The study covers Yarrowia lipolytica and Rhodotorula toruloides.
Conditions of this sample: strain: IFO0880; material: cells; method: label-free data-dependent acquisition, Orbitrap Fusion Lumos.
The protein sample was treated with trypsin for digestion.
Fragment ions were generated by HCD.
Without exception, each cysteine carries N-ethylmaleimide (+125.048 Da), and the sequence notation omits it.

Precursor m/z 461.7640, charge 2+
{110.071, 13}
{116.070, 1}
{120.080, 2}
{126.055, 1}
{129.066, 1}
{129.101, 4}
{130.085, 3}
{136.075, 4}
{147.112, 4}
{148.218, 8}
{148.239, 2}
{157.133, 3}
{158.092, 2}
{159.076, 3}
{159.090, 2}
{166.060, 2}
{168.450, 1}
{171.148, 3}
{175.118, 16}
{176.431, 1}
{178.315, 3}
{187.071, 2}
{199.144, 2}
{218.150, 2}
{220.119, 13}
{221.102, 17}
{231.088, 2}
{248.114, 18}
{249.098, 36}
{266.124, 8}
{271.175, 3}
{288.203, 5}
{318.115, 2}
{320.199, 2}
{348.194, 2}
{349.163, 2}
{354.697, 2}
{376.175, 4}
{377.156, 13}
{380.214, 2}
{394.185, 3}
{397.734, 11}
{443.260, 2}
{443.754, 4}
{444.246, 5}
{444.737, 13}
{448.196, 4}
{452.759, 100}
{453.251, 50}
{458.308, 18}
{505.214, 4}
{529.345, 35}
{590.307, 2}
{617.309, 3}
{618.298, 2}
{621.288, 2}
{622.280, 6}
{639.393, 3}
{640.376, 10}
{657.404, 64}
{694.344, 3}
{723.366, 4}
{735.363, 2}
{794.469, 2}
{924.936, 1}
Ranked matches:
- QHQAGLIR - 99%
Mods: none
Elemental formula: C39H67N15O11
Calculated monoisotopic mass: 921.5144 Da
Precursor mass error: -1.1 ppm
Intensity explained: 75%
Bonds covered: 6 of 7
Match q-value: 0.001
Precursor neutral mass: 921.513 Da
Termini: one end was not made by the enzyme
Annotated peaks: 110.071 is immonium H; 129.066 is int AG; 158.092 is y1-NH3; 175.118 is y1; 248.114 is b2-H2O; 249.098 is b2-NH3; 266.124 is b2; 271.175 is y2-NH3; 288.203 is y2; 376.175 is b3-H2O; 377.156 is b3-NH3; 394.185 is b3; 397.734 is y7²⁺; 448.196 is b4-NH3; 452.759 is p-H2O²⁺; 453.251 is p-NH3²⁺; 458.308 is y4; 505.214 is b5-NH3; 529.345 is y5; 617.309 is b6-H2O; 618.298 is b6-NH3; 640.376 is y6-NH3; 657.404 is y6; 794.469 is y7